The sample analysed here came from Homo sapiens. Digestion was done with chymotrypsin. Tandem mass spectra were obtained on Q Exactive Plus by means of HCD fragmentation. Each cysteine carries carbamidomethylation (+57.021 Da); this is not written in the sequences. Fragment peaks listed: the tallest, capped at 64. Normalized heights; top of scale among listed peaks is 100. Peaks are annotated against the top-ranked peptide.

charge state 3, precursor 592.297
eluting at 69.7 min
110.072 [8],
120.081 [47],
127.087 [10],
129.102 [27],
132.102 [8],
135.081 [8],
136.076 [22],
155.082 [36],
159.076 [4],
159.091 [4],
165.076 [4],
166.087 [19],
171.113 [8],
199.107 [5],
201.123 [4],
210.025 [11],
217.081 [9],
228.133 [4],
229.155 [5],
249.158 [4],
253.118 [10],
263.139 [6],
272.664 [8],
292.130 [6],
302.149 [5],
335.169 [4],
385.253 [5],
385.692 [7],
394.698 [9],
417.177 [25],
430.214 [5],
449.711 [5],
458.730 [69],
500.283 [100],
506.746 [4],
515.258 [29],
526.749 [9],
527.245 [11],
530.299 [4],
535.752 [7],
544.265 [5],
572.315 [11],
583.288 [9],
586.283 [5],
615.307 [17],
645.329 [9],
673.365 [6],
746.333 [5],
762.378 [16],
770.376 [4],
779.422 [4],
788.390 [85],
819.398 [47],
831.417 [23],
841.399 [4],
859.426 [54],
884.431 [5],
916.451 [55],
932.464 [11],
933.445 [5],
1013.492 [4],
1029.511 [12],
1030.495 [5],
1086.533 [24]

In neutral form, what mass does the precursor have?
1773.869 Da = 3 × (m/z − 1.00728).

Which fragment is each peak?
120.081 → immonium F
127.087 → internal-PG-28
155.082 → internal-PG
159.076 → internal-GT
217.081 → internal-TD
302.149 → internal-PGF
385.692 → b8-18^2
394.698 → b8^2
417.177 → internal-PGFD
430.214 → b9^2
458.730 → y8^2
500.283 → y4
572.315 → b6
615.307 → y5
673.365 → b7
762.378 → y6
770.376 → b8-18
788.390 → b8
819.398 → y7
859.426 → b9
916.451 → y8
1013.492 → b11

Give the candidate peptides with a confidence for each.
#1 GSRGTITDAPGFDPLRD | very high, 99%

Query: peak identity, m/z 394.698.
m/z 394.698: b8^2, the first 8 residues (GSRGTITD), charge 2+.